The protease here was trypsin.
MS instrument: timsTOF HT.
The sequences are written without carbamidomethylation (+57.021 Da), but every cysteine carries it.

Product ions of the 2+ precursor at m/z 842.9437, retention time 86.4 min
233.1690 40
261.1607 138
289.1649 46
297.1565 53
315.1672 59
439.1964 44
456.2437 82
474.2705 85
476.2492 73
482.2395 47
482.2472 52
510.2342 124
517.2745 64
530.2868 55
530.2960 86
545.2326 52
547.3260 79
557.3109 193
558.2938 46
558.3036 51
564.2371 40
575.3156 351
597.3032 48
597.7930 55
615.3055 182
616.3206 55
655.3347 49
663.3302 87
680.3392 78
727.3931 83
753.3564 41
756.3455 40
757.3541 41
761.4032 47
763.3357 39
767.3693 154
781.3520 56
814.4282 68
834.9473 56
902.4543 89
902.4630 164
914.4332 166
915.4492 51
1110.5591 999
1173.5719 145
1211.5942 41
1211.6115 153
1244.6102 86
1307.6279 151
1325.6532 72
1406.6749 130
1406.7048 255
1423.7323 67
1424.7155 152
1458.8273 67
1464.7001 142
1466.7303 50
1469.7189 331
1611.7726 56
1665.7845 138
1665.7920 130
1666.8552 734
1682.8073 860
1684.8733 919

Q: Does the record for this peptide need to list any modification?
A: No, none.

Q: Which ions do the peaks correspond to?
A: 289.1649: y2, 517.2745: y4, 680.3392: y5, 767.3693: y6, 914.4332: y7, 1110.5591: y9, 1211.6115: y10, 1325.6532: y11, 663.3302: y11++, 1424.7155: y12, 261.1607: b2, 474.2705: b4, 575.3156: b5, 597.3032: y10-H2O++, 597.7930: y10-NH3++, 1307.6279: y11-H2O, 1406.7048: y12-H2O, 557.3109: b5-H2O, 558.2938: b5-NH3, 233.1690: a2, 547.3260: a5, 1684.8733: p, 297.1565: int VNT-H2O, 315.1672: int VNT

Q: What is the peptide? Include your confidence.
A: FLVNTPVFSYIDNR (confident)

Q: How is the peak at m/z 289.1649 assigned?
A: For m/z 289.1649, the assignment is y2: the last 2 residues (NR), charge 1+.

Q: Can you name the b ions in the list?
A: b2, b4 and b5.

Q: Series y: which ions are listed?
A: y2, y4, y5, y6, y7, y9, y10, y11 and y12.

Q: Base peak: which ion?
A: The peak at m/z 1110.5591 belongs to y9, i.e. the last 9 residues (PVFSYIDNR), charge 1+.